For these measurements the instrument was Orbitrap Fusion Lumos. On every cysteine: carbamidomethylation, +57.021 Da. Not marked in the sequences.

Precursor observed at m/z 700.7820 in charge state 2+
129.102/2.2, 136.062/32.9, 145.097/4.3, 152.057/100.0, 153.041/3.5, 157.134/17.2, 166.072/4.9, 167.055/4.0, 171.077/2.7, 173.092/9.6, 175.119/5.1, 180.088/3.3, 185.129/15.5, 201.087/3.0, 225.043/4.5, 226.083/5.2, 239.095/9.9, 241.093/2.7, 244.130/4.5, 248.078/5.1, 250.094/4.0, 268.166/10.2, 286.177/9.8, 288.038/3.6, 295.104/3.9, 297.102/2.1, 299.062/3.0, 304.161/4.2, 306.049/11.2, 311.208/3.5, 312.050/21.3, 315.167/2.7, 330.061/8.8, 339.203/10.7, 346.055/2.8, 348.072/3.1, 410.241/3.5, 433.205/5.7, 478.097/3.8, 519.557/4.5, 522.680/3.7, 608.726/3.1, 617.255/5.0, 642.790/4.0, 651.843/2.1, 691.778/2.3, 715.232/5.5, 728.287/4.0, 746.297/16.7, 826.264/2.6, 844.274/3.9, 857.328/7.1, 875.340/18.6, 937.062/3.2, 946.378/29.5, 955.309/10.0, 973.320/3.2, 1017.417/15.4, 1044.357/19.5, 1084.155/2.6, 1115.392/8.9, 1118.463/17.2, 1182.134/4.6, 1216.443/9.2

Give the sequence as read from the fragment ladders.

Precursor record: m/z 700.7820 | charge 2+ | neutral mass 1399.549 Da.

y series, reading in from the C-terminus, initial value water plus a proton (19.018):
y1 175.119: +156.101 = R
y2 304.161: +129.042 = E
y3 433.205: +129.044 = E
y? 715.232: +282.027 = an unread stretch
y? 844.274: +129.042 = E
y? 973.320: +129.046 = E
y? 1044.357: +71.037 = A
y? 1115.392: +71.035 = A
y? 1216.443: +101.051 = T
Gap between the last y ion and the whole peptide (MH+): 184.11 = perhaps A + L/I (order unknown)

b series read N-terminus first; origin at a proton (1.007):
b2 185.129: +184.122 = perhaps A + L/I (order unknown)
b3 286.177: +101.048 = T

What the steps support is [184.122]TAAEE[282.027]EER; they leave the rest open.

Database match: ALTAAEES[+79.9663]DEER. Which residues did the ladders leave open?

AL weighs 184.121, for the gap of 184.122.
S[+79.9663]D weighs 282.025, for the gap of 282.027.
Its calculated mass is 1399.550 Da, and the precursor gives 1399.549.

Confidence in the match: near certain, 99%
Ions assigned:
145.097,int TA-CO
157.134,a2
173.092,int TA
175.119,y1
185.129,b2
201.087,int AE
244.130,int TAA
268.166,b3-H2O
286.177,b3
304.161,y2
339.203,b4-H2O
410.241,b5-H2O
433.205,y3
522.680,y8++
608.726,y10++
617.255,y5-H3PO4
691.778,precursor-H2O++
715.232,y5
746.297,y6-H3PO4
826.264,y6-H2O
844.274,y6
875.340,y7-H3PO4
946.378,y8-H3PO4
955.309,y7-H2O
973.320,y7
1017.417,y9-H3PO4
1044.357,y8
1115.392,y9
1118.463,y10-H3PO4
1216.443,y10